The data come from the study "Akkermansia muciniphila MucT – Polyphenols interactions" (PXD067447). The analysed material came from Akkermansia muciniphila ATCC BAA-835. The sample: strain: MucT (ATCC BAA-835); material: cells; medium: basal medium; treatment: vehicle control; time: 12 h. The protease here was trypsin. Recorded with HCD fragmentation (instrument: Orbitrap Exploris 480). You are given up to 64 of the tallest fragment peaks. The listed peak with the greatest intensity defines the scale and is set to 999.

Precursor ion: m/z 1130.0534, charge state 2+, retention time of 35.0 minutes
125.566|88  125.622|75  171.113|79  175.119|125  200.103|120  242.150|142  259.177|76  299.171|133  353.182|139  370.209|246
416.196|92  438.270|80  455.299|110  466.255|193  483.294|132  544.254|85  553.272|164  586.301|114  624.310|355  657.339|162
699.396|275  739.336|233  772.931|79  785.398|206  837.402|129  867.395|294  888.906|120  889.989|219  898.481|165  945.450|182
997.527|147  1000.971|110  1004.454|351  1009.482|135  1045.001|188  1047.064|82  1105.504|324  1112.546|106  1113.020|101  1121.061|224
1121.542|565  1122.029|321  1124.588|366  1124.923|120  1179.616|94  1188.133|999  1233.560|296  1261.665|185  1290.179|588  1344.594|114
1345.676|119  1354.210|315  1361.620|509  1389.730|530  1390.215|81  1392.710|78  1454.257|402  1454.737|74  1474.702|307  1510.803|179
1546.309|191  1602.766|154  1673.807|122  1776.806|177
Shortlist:
1. GLAQLCAQIQQTHQDASGSFR: 99%
Formula: C94H151N31O32S
Precursor error: +2.7 ppm
Bonds covered: 16 of 20
From protein: RNA polymerase sigma factor SigA (sigA, B2UM02)
Species: Akkermansia muciniphila
Precursor neutral mass: 2258.092 Da
Order taken from the database: G1-L2, S17-F20
Assignments: precursor-NH3++ (1121.542) | y12 (1361.620) | y6 (624.310) | y9 (1004.454) | y10 (1105.504) | y13 (1474.702) | y11 (1233.560) | y8 (867.395) | b4 (370.209) | y7 (739.336) | b8 (785.398) | y19++ (1045.001) | y17++ (945.450) | y16 (1776.806) | b9 (898.481) | y5 (553.272) | b7 (657.339) | y14 (1602.766) | b3 (242.150) | b4-NH3 (353.182) | y18++ (1009.482) | b5 (483.294) | y15++ (837.402) | y1 (175.119) | y15 (1673.807) | AQ internal (200.103) | y16++ (888.906) | b6 (586.301) | y12-NH3 (1344.594) | y18-NH3++ (1000.971) | a5 (455.299) | AQLC internal (416.196) | y10-H2O++ (544.254) | b2 (171.113) | b13 (1392.710)